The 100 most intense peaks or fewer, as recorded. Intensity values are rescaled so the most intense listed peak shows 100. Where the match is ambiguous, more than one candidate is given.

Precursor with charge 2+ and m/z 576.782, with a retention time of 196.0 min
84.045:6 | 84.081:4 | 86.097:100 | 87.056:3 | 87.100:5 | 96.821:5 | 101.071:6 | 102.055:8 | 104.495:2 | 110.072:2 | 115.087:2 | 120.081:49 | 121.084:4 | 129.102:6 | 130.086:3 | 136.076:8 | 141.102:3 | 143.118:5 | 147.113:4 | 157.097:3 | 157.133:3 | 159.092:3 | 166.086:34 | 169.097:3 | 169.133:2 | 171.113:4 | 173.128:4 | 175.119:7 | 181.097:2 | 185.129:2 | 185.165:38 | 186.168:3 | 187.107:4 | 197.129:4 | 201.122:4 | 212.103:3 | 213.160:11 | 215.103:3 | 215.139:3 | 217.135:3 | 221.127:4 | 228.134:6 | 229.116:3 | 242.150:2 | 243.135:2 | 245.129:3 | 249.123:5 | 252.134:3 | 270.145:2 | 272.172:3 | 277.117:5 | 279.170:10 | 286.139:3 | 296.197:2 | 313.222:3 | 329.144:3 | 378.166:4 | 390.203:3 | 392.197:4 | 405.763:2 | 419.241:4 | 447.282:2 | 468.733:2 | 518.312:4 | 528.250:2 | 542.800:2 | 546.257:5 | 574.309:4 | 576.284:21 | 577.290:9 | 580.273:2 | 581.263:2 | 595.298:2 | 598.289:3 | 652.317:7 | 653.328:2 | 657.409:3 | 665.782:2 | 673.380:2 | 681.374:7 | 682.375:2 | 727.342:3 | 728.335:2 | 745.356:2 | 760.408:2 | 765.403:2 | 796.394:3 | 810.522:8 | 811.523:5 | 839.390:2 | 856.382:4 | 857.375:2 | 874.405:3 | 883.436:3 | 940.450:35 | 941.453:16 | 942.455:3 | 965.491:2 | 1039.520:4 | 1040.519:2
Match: VDNPATFELF (confidence 99%)
Mods: none; Formula: C54H77N11O17; Explained intensity: 42%; Bond coverage: 6 of 9; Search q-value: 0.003; Measured neutral mass: 1151.549 Da; Peptide ends: one end was not made by the enzyme; Order taken from the database: V1-D2, P4-T6
Annotation:
- 84.045: imm. E-H2O
- 86.097: imm. L/I
- 87.056: imm. N
- 87.100: imm. L/I 13C
- 102.055: imm. E
- 120.081: imm. F
- 121.084: imm. F 13C
- 166.086: y1
- 187.107: a2
- 215.103: b2
- 252.134: PAT-H2O internal
- 270.145: PAT internal
- 279.170: y2
- 329.144: b3
- 378.166: TFE internal
- 390.203: y3-H2O
- 546.257: PATFE internal
- 580.273: b6-H2O
- 581.263: b6-NH3
- 598.289: b6
- 727.342: b7-H2O
- 728.335: b7-NH3
- 745.356: b7
- 856.382: b8-H2O
- 857.375: b8-NH3
- 874.405: b8

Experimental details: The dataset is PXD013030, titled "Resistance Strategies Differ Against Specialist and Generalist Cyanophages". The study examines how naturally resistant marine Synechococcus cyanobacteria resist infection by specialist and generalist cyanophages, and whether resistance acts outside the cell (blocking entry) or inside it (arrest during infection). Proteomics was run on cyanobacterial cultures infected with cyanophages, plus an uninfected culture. Recorded for this sample: organism: Synechococcus; treatment: cyanophage infection. Digest: trypsin. Acquisition details: instrument Q Exactive, fragmentation HCD.